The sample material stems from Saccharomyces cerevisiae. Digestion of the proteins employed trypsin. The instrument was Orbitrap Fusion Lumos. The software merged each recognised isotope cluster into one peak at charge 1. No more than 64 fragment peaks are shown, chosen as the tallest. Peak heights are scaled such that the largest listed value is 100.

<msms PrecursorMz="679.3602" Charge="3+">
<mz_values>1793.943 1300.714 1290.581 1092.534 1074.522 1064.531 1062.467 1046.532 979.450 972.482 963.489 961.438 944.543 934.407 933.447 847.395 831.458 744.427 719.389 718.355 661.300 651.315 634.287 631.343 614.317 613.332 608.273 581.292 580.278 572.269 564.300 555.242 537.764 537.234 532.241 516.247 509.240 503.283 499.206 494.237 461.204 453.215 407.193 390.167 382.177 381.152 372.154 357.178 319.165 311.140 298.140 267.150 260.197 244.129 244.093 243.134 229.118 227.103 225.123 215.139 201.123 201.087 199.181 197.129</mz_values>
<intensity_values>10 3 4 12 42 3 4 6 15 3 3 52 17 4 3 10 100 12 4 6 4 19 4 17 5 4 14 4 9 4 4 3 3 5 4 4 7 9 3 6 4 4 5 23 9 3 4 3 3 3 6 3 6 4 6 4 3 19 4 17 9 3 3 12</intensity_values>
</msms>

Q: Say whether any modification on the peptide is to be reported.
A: No reportable modification.

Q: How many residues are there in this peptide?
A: It has 17 residues.

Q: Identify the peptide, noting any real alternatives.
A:
#1 ELENLHENLISLQNELK 0.99

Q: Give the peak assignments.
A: 831.458 [y7]; 961.438 [b8-18]; 1074.522 [b9-18]; 631.343 [y5]; 215.139 [a2]; 944.543 [y8]; 979.450 [b8]; 1092.534 [b9]; 744.427 [y6]; 1793.943 [y15]; 847.395 [b7-18]; 503.283 [y4]; 201.123 [IS internal]; 260.197 [y2]; 244.093 [EN internal]; 718.355 [b6-18]; 494.237 [ENLH internal]; 614.317 [y5-17]; 243.134 [b2]; 225.123 [b2-18]; 581.292 [b5-18]; 613.332 [y5-18]; 719.389 [y12^2]; 372.154 [QNE internal]; 357.178 [LEN internal]; 537.764 [b9-18^2]; 1300.714 [y11]; 381.152 [HEN internal]

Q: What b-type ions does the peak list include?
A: b2, b8 and b9.

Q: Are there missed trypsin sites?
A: No, none.

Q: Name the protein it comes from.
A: Kinetochore protein SLK19 (SLK19, Q08581), residues 665 to 681.

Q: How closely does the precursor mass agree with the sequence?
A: A theoretical m/z of 679.3601 puts the error at +0.1 ppm.